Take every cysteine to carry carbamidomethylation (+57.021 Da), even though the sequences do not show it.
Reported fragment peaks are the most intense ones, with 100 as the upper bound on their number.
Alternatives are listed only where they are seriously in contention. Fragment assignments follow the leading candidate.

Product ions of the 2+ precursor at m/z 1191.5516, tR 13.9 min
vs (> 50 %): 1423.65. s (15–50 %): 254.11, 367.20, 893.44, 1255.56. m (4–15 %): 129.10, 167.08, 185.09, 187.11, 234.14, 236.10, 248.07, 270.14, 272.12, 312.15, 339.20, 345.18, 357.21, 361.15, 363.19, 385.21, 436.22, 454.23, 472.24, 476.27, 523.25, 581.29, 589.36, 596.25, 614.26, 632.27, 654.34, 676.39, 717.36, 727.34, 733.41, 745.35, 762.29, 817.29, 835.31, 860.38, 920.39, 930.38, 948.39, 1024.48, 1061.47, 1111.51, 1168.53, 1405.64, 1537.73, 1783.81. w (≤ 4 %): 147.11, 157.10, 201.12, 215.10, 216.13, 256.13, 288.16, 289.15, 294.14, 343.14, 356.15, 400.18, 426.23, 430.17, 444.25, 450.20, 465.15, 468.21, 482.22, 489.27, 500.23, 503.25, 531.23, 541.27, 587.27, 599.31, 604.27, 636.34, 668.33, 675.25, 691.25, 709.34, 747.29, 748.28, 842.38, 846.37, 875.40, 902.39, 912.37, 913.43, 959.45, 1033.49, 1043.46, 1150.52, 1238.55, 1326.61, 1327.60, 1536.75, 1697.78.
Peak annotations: y1 +K at 147.11; y2 +S at 234.14; y3 +E at 363.19; y4 +I at 476.27; y5 +L at 589.36; y6 +S at 676.39; y7 +G at 733.41; y8 +C at 893.44; y9 +M at 1024.48; y10 +S at 1111.51; y11 +G at 1168.53; y12 +S at 1255.56; y13 +A at 1326.61; y14 +P at 1423.65; y15 +L at 1536.75; y17 +SC at 1783.81; b2 +DV at 215.10; b3 +P at 312.15; b6 +SSL at 599.31; b8 +SC at 846.37; b9 +L at 959.45; y1-H2O at 129.10; y2-H2O at 216.13; y3-H2O at 345.18; y11-H2O at 1150.52; y14-H2O at 1405.64; b3-H2O at 294.14; b5-H2O at 468.21; b6-H2O at 581.29; b7-H2O at 668.33; a2 at 187.11; internal PS-CO at 157.10; internal PS-H2O at 167.08; internal PS at 185.09; internal SL at 201.12; internal SC at 248.07; internal PSS-H2O at 254.11; internal PAS at 256.13; internal SSL-H2O at 270.14; internal PSS at 272.12; internal SSL at 288.16; internal LSC-H2O at 343.14; internal LSC at 361.15; internal PSSL at 385.21; internal PSSLS at 472.24
Rank 1: DVPSSLSCLPASGSMCGSLIESK
Estimated confidence: firm
Mods: only the fixed ones | Formula: C97H164N26O37S3 | Theoretical neutral mass: 2381.0913 Da | Mass error: -1.1 ppm | Intensity explained: 60% | Bonds covered: 18 of 22 | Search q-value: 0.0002 | Precursor neutral mass: 2381.089 Da | Order not shown by the fragments: D1-V2, S4-L6, S7-C8

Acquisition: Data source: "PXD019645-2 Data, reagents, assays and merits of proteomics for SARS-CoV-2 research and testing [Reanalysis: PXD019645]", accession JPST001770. Digestion of the proteins employed trypsin. Mass spectrometer used: Orbitrap Fusion Lumos.